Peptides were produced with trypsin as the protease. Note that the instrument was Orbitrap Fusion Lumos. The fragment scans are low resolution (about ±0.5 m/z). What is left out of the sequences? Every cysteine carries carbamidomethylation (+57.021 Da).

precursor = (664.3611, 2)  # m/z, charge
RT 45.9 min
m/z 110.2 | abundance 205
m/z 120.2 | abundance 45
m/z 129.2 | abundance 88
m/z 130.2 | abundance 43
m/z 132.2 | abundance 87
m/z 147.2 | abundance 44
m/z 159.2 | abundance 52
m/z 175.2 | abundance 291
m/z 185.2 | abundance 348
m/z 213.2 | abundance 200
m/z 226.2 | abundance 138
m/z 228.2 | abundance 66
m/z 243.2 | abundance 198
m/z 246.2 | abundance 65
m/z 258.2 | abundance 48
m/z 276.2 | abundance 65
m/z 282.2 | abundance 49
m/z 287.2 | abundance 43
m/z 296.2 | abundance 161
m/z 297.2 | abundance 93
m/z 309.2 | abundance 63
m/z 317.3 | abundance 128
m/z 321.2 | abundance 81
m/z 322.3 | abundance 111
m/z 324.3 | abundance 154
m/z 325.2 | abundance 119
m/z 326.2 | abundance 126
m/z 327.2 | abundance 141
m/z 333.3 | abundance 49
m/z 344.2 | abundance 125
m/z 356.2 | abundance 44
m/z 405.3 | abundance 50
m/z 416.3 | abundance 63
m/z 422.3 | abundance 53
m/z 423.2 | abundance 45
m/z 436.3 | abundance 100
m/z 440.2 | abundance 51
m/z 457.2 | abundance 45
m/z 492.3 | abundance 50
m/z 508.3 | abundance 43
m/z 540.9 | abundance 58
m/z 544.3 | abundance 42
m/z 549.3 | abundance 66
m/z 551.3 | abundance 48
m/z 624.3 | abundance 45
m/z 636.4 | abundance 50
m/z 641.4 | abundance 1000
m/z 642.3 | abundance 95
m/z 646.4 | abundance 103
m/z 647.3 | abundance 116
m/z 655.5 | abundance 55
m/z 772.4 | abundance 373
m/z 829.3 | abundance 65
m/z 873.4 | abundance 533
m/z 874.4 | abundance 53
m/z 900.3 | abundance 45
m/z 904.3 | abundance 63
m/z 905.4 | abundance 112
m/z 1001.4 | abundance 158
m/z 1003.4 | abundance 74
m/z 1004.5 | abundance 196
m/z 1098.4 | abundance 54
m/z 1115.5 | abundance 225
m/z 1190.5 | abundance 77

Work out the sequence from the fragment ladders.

Given a precursor m/z of 664.3611 and a charge of 2+, the neutral mass equals 1326.708 Da.

y-ion series, C-terminus onward, starting at 19.018 (water plus a proton):
y1 175.2: +156.2 = R
y2 246.2: +71.0 = A
y3 317.3: +71.1 = A
y4 416.3: +99.0 = V
y5 544.3: +128.0 = K/Q
y6 641.4: +97.1 = P
y7 772.4: +131.0 = M
y8 873.4: +101.0 = T
y9 1001.4: +128.0 = K/Q
y10 1115.5: +114.1 = N
End of the y ladder to MH+: 212.2 = possibly D + P, or L/I + V (order not shown)

For the b series, read from the N-terminus and start from a proton (1.007):
b2 213.2: +212.2 = possibly D + P, or L/I + V (order not shown)
b3 327.2: +114.0 = N

What the steps support is [212.2]N(K/Q)TMP(K/Q)VAAR; they leave the rest open.

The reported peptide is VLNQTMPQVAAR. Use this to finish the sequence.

VL accounts for the 212.2 gap (calc. 212.152).
Calculated mass 1326.708 Da; observed 1326.708 Da.

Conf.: near certain
Annotated peaks:
y1 175.2
a2 185.2
b2 213.2
y2-H2O 228.2
y2 246.2
b3-H2O 309.2
y3 317.3
y6++ 321.2
b3 327.2
y4 416.3
y5 544.3
y6-NH3 624.3
y6 641.4
y6 13C 642.3
prec-H2O++ 655.5
y7 772.4
y8 873.4
y8 13C 874.4
y9 1001.4
y10 1115.5